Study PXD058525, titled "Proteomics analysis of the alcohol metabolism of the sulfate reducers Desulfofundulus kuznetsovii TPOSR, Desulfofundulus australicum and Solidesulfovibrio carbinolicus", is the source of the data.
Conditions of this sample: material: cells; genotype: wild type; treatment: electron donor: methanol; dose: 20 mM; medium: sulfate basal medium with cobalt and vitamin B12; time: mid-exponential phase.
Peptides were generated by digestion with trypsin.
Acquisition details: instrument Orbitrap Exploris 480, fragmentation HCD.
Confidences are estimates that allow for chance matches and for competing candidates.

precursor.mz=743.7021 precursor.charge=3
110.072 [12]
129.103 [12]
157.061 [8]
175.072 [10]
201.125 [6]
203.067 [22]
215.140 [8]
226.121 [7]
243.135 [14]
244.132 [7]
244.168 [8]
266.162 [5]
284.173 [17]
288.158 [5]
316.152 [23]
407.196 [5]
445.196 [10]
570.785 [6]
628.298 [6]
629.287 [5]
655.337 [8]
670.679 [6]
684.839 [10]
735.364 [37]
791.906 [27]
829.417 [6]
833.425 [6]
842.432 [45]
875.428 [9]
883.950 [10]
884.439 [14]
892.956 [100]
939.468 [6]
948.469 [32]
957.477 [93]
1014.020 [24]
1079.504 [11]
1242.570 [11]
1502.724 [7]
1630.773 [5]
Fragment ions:
m/z 284.173: y2 +HK
m/z 655.337: y5 +GWQ
m/z 570.785: y9++
m/z 628.298: y10++ +D
m/z 684.839: y11++ +I
m/z 735.364: y12++ +T
m/z 791.906: y13++ +L
m/z 842.432: y14++ +T
m/z 892.956: y15++ +T
m/z 957.477: y16++ +E
m/z 1014.020: y17++ +I
m/z 203.067: b2 +SD
m/z 316.152: b3 +I
m/z 445.196: b4 +E
m/z 129.103: y1-H2O
m/z 266.162: y2-H2O
m/z 833.425: y14-H2O++
m/z 883.950: y15-H2O++
m/z 884.439: y15-NH3++
m/z 948.469: y16-H2O++
m/z 629.287: b6-H2O
m/z 175.072: a2
m/z 288.158: a3
m/z 215.140: internal-TL
m/z 243.135: internal-IE
m/z 110.072: imm H
Call: SDIETTLTIDREAEGWQHK
Match probability: 0.99
Other contenders: n/a
Mods: none | Monoisotopic mass: 2228.0709 Da | Precursor error: +6.1 ppm | Bonds covered: 11 of 18 | Protein: Hydrogenase (C3Y92_00585, A0A4P6HHI9) | Observed mass: 2228.084 Da | Order not shown by the fragments: S1-D2, R11-E14, G15-Q17, H18-K19